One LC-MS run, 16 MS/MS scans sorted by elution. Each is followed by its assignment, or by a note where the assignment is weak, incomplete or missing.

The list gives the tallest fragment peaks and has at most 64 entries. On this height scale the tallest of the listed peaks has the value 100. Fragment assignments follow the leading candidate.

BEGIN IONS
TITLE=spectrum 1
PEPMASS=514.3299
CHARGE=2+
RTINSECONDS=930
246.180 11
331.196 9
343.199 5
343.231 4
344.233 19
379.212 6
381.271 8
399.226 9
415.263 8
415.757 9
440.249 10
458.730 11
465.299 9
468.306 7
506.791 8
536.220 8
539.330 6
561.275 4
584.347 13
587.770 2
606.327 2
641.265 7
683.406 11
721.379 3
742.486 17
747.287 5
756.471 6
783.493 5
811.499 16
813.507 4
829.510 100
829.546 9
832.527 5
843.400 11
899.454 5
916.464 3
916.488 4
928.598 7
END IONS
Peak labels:
829.51	y8
742.49	y7
811.50	y8-H2O
246.18	y2
415.26	y8^2
928.60	y9
343.20	b4
343.23	y3
Plausible peptides:
  VVSGTLKPVK (confident, 99%)
Error: +1.5 ppm
Species: Flavobacterium johnsoniae

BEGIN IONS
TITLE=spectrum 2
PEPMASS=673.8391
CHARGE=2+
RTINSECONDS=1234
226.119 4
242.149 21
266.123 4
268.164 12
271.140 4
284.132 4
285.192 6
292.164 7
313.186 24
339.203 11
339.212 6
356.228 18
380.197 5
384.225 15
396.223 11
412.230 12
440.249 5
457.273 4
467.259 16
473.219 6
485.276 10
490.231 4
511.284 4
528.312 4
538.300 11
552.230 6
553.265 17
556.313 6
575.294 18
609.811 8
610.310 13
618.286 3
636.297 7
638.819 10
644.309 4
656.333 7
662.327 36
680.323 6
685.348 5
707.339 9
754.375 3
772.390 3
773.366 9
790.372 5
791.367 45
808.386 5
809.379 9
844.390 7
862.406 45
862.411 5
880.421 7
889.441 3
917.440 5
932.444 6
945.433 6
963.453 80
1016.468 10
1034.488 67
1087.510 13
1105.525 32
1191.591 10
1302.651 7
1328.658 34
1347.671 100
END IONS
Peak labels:
963.45	y8
1034.49	y9
862.41	y7
791.37	y6
662.33	y5
1105.53	y10
313.19	b4
242.15	b3
575.29	y4
356.23	a5
553.27	y10^2
467.26	b6-H2O
384.23	b5
1087.51	y10-H2O
412.23	y3
538.30	b7-H2O
1016.47	y9-H2O
1191.59	b12
485.28	b6
773.37	y6-H2O
609.81	y11^2
292.16	internal YK
844.39	y7-H2O
285.19	a4
473.22	y8-H2O^2
556.31	b7
945.43	y8-H2O
917.44	b10-H2O
685.35	b8
266.12	y2-H2O
284.13	y2
644.31	y5-H2O
528.31	a7
772.39	b9
754.38	b9-H2O
Plausible peptides:
  AGLAATAESYKQH (confident, 99%)
Error: +0.8 ppm

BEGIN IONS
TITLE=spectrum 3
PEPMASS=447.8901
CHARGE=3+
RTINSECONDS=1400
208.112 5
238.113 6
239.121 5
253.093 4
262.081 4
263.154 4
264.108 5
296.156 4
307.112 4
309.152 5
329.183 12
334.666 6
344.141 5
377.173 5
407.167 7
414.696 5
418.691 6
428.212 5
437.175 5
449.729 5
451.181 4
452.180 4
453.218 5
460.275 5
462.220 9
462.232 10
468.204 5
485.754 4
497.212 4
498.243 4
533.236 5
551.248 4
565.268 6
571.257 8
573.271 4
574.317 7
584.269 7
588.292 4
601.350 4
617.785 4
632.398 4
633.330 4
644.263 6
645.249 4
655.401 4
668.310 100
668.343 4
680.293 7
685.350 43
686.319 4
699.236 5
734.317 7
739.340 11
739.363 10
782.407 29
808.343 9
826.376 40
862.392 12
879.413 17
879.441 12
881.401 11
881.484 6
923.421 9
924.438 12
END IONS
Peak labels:
668.31	y6
826.38	y8
739.34	y7
923.42	y9
462.22	y9^2
571.26	y5
407.17	internal PGHD
584.27	b12^2
453.22	y9-H2O^2
377.17	y3
497.21	y4-NH3
Plausible peptides:
  VTFAPSAPGHDSR (confident, 99%)
Error: +0.9 ppm
Species: Flavobacterium johnsoniae

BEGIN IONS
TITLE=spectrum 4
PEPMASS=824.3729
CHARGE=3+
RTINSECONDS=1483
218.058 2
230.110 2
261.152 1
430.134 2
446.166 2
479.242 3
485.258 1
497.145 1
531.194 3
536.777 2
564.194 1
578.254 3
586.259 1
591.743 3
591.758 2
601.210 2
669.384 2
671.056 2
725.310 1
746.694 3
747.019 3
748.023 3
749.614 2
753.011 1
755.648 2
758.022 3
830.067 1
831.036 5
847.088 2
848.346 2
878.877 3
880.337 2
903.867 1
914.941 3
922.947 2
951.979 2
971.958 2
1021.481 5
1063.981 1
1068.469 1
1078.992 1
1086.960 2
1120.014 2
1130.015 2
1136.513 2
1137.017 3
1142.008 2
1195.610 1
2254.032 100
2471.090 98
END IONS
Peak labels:
2254.03	y22
2471.09	parent
1021.48	y20^2
531.19	b5
536.78	y10^2
601.21	internal PDTDGD
669.38	y7
430.13	b4
218.06	b2
1078.99	y21^2
Plausible peptides:
  GC[+57.0215]PDTDGDGIAD[-18.0106]KDDKC[+57.0215]PTVAGPK (unlikely, 10%)
  GC[+57.0215]PDTDGDGIADKD[-18.0106]DKC[+57.0215]PTVAGPK (unlikely, 10%)
  GC[+57.0215]PDTD[-18.0106]GDGIADKDDKC[+57.0215]PTVAGPK (unlikely, 10%)
  GC[+57.0215]PDTDGD[-18.0106]GIADKDDKC[+57.0215]PTVAGPK (unlikely, 10%)
The fragments leave the site open.

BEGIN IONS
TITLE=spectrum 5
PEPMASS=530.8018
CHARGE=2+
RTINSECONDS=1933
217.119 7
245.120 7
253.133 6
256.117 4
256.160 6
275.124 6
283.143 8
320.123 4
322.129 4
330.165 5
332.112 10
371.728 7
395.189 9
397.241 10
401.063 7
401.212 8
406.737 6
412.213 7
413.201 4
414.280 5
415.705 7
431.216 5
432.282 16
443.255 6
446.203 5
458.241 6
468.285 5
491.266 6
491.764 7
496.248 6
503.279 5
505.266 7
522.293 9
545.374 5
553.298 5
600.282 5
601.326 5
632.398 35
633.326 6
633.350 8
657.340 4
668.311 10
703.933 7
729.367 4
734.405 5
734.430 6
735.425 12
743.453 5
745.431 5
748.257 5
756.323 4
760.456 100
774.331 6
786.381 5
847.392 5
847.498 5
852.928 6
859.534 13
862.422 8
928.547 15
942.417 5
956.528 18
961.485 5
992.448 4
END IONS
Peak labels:
760.46	y7
632.40	y6
432.28	y4
928.55	y9-H2O
859.53	y8
522.29	parent-NH3^2
283.14	b3-H2O
371.73	y7-H2O^2
Plausible peptides:
  NSVQSITLAK (confident, 99%)
Error: -3.2 ppm
Species: Flavobacterium johnsoniae

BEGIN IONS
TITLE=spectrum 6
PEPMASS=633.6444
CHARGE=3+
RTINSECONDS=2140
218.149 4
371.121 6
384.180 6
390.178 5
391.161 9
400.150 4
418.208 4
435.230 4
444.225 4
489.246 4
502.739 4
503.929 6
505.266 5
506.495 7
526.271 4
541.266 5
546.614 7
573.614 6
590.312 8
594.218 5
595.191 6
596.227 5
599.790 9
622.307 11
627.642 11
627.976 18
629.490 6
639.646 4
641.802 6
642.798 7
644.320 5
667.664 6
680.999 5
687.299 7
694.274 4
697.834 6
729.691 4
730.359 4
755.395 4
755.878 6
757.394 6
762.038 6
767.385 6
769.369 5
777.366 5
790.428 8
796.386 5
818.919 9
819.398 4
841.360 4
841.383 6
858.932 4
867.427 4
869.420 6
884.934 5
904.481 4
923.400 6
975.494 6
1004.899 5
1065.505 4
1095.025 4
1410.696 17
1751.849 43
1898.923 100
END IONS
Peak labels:
1751.85	y15
627.98	parent-NH3^3
627.64	parent-H2O^3
818.92	y14^2
391.16	b3
790.43	y7
590.31	y5
841.38	b14^2
526.27	y9^2
904.48	y8
218.15	y2
867.43	y15-H2O^2
444.23	y8-NH3^2
Plausible peptides:
  FN[+0.9840]QVKDDFNTVKDEAK (possible, 45%)
  FNQ[+0.9840]VKDDFNTVKDEAK (unlikely, 20%)
The fragments leave the site open.

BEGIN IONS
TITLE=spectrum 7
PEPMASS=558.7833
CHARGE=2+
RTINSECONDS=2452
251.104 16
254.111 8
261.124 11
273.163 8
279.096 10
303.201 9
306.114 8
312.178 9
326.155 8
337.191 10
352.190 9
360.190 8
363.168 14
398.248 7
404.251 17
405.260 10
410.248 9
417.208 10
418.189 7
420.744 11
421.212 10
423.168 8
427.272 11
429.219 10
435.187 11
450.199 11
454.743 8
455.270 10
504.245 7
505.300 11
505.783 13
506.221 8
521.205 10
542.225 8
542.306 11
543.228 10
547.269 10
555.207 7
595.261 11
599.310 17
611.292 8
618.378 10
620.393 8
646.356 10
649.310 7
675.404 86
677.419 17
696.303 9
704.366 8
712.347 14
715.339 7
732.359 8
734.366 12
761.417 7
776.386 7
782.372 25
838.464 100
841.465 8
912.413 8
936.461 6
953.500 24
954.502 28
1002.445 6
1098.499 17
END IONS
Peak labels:
838.46	y8
675.40	y7
954.50	y9 iso1
953.50	y9
404.25	y4
251.10	a2
505.30	y5
279.10	b2
618.38	y6
303.20	y3
936.46	y9-NH3
Plausible peptides:
  YN[+0.9840]YGLTTVGK (confident, 99%)
Error: +1.9 ppm

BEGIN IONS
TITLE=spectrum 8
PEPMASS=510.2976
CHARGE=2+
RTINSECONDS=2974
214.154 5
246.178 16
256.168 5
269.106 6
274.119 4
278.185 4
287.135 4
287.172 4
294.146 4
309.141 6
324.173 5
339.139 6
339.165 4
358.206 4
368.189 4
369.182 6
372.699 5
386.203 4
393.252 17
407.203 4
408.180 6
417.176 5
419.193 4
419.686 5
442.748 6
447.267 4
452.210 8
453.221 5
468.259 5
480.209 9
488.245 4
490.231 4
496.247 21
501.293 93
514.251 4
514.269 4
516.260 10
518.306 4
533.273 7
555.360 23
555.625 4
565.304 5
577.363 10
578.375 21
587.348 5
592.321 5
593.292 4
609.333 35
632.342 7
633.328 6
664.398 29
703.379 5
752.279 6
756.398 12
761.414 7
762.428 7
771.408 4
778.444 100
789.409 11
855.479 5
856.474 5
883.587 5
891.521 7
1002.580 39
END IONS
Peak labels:
778.44	y7
501.29	parent-H2O^2
609.33	b6-H2O
664.40	y6
496.25	b5-H2O
393.25	y3
246.18	y2
756.40	b7-H2O
577.36	y5
891.52	y8
761.41	y7-NH3
214.15	a2
855.48	b8-H2O
386.20	internal INSA
514.27	b5
339.17	b3-NH3
Plausible peptides:
  QINSALFVK (confident, 99%)
Error: -0.5 ppm

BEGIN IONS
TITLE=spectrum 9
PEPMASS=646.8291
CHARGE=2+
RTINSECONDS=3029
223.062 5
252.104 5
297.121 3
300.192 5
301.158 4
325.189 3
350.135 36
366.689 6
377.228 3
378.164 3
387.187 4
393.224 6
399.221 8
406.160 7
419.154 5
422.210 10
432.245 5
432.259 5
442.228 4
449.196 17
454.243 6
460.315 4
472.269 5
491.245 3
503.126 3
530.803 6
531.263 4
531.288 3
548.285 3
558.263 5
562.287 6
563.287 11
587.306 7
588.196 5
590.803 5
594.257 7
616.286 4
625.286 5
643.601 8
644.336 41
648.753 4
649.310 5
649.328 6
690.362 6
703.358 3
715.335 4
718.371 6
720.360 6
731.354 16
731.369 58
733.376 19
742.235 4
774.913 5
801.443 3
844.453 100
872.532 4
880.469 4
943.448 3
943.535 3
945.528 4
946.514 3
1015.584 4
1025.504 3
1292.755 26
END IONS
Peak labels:
844.45	y8
731.37	y7
644.34	y6
350.14	b3
449.20	b4
649.33	b6
562.29	b5
432.26	y4
300.19	internal VIS
472.27	y9^2
378.16	internal DYV
943.54	y9
Plausible peptides:
  ADYVISPN[+0.9840]GISR (possible, 40%)

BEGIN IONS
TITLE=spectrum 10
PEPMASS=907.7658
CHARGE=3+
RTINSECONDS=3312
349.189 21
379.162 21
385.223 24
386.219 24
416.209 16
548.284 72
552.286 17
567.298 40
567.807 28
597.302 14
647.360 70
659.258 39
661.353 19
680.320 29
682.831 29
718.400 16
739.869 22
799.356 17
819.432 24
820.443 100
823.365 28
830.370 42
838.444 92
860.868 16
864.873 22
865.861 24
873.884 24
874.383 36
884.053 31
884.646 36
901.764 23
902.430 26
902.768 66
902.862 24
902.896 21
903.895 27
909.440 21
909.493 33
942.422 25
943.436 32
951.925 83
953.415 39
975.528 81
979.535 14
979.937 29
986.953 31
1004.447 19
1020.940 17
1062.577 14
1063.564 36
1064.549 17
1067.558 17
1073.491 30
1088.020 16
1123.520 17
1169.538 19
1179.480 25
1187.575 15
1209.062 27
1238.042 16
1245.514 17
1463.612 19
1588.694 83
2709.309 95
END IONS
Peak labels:
820.44	b7-H2O
838.44	b7
1588.69	b14
951.93	b18^2
975.53	y10
548.28	y5
647.36	y6
830.37	b15^2
567.30	y12^2
874.38	b16^2 iso1
942.42	y19^2
385.22	b3
873.88	b16^2
819.43	y8
901.76	parent-H2O^3
864.87	b16-H2O^2
349.19	y3
718.40	y7
1062.58	y11
597.30	b5
Plausible peptides:
  KQQPDQIYN[+0.9840]GANDDASGVTAVAQMAK (possible, 60%)
  KQQPDQIYNGAN[+0.9840]DDASGVTAVAQMAK (unlikely, 20%)
The fragments leave the site open.

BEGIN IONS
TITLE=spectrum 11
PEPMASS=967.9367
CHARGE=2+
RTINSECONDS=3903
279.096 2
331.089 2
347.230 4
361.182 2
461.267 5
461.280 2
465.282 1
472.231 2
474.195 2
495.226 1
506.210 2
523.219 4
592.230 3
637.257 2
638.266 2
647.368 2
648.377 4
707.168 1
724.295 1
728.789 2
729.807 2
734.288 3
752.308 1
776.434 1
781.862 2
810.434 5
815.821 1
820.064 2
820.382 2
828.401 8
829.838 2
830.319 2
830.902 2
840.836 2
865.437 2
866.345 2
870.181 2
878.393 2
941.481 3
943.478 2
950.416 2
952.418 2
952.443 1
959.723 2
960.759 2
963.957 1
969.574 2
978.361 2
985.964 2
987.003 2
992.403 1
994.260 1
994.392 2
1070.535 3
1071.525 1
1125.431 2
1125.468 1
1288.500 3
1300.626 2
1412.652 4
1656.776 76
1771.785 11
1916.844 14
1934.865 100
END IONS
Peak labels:
1934.87	parent
1656.78	y14
1771.79	y15
810.43	y7
461.27	y4
523.22	b4
1412.65	y12
347.23	y3
941.48	y8
734.29	b6-NH3
1288.50	b10
279.10	b2
474.20	internal DPFN
647.37	y6
820.38	y14-NH3^2
994.39	b8
1125.43	b9
866.35	b7
637.26	b5
495.23	a4
Plausible peptides:
  YDPFNNN[+0.9840]QMYSVNSIK (possible, 40%)
  YDPFNNNQ[+0.9840]MYSVNSIK (possible, 40%)
  YDPFNN[+0.9840]NQMYSVNSIK (unlikely, 15%)
The fragments leave the site open.
Species: Flavobacterium johnsoniae

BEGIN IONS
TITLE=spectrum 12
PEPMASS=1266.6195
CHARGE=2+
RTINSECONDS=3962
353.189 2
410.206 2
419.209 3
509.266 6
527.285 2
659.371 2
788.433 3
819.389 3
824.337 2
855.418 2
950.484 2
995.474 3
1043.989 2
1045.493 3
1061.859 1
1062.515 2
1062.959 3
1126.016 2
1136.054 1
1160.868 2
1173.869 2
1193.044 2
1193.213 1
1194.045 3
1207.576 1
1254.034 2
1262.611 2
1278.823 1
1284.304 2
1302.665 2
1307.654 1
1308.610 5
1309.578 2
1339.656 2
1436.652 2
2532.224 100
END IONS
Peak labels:
2532.22	parent
509.27	b5-H2O
1308.61	y12
527.29	b5
659.37	y6
353.19	b3-H2O
950.48	y8
410.21	b4-H2O
1339.66	b12
1043.99	y19-H2O^2
1062.52	y9-NH3
1436.65	y13
1207.58	b11-NH3
Plausible peptides:
  ELQGVLDNNIQN[+0.9840]GGEYQINDGIK (probable, 90%)
Error: +4.1 ppm

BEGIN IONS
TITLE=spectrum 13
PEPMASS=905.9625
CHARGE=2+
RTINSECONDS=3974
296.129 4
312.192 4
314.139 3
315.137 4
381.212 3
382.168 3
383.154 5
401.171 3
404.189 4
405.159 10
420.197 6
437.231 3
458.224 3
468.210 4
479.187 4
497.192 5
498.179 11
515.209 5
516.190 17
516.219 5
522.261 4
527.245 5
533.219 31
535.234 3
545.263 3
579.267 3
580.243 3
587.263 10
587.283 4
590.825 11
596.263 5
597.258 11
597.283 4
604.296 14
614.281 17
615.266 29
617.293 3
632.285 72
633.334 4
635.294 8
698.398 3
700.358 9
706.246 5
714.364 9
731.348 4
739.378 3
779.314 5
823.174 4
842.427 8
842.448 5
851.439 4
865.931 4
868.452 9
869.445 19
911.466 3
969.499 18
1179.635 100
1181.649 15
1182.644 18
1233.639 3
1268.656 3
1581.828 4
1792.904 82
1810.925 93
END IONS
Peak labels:
1179.64	y11
632.29	b6
533.22	b5
615.27	b6-NH3
969.50	y9
614.28	b6-H2O
516.19	b5-NH3
405.16	internal TTSD
868.45	y8
700.36	y6
842.43	b8
515.21	b5-H2O
527.25	y4-NH3
312.19	internal PIT
401.17	b4-NH3
381.21	y3
Plausible peptides:
  QTTSDVPITPAGVYSFK (probable, 90%)
Error: -2.4 ppm
Species: Flavobacterium johnsoniae

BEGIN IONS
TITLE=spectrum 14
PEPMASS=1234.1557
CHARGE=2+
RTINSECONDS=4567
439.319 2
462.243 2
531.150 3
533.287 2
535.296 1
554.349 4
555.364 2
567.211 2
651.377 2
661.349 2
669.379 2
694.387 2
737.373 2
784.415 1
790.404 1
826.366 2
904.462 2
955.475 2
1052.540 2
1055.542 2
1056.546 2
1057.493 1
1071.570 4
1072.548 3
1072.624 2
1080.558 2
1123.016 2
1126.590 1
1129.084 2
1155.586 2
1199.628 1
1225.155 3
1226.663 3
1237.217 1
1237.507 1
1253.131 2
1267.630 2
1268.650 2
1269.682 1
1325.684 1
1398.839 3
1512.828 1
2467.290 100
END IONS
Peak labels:
2467.29	parent
554.35	b5
1071.57	y11
1225.16	parent-H2O^2
651.38	b6-H2O
1155.59	b11
1268.65	b12
661.35	y7
955.48	b9
439.32	b4
533.29	y5
669.38	b6
1325.68	b13
1512.83	y16
784.42	b7
790.40	y8
1199.63	y13
Plausible peptides:
  VLLLDDN[+0.9840]GNVTLGAPAIEGASVEAK (probable, 95%)
Error: +4.7 ppm
Species: Flavobacterium johnsoniae

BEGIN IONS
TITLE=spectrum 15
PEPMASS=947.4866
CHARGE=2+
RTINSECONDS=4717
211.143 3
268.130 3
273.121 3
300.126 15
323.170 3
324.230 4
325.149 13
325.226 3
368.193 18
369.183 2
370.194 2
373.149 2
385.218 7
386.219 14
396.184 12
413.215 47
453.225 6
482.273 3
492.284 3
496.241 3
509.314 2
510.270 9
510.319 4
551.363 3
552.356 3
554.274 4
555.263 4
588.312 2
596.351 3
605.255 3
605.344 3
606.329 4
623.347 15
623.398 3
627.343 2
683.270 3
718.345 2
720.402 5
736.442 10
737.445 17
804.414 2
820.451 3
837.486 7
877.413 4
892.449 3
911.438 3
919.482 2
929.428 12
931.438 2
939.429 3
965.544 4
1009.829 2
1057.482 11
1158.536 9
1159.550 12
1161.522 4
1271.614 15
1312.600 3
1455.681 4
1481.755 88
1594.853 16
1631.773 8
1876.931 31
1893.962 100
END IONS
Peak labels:
1893.96	parent
1481.76	y12
413.22	b5
1594.85	y13
300.13	b4
623.35	b7
1271.61	y10
396.18	b5-NH3
929.43	y7
1057.48	y8
736.44	b8
1158.54	y9
510.27	b6
385.22	a5
837.49	b9
453.23	y3
554.27	y4
965.54	b10
324.23	internal LPL
606.33	b7-NH3
820.45	b9-NH3
482.27	a6
211.14	internal LP
605.34	b7-H2O
Plausible peptides:
  GGANLPLITQNFNTMFR (confident, 99%)
Error: +1.0 ppm
Species: Flavobacterium johnsoniae

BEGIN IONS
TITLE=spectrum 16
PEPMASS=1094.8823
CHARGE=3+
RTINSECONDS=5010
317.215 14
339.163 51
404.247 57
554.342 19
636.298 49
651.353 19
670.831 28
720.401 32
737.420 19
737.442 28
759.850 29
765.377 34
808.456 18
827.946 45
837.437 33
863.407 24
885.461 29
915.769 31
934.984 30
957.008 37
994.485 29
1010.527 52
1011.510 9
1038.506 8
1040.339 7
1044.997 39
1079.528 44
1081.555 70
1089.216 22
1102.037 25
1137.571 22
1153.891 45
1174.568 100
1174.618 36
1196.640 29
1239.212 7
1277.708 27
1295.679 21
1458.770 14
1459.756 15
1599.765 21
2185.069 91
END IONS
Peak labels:
2185.07	b21-NH3
1081.56	y11
404.25	y4
1010.53	y10
827.95	y16^2
1045.00	b20^2
720.40	y7-NH3
934.98	y18^2
885.46	y17^2
994.49	b19^2
863.41	b17^2
1089.22	parent-NH3^3
1295.68	y13
737.42	y7
808.46	y8
317.22	y3
1458.77	y14
Plausible peptides:
  DMNAGSVHTLIMSGVN[+0.9840]PVYTLADSASFVSGLK (possible, 45%)
  DMN[+0.9840]AGSVHTLIMSGVNPVYTLADSASFVSGLK (unlikely, 30%)
The fragments leave the site open.

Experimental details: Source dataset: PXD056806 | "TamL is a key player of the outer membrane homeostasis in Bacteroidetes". Derived from Flavobacterium johnsoniae. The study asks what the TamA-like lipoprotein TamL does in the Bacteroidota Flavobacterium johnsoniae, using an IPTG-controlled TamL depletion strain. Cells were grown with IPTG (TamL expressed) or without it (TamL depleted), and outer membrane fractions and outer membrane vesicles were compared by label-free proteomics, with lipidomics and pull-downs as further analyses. The sample: medium: CYE medium. The peptides come from proteins digested with trypsin. Acquisition instrument: timsTOF Pro.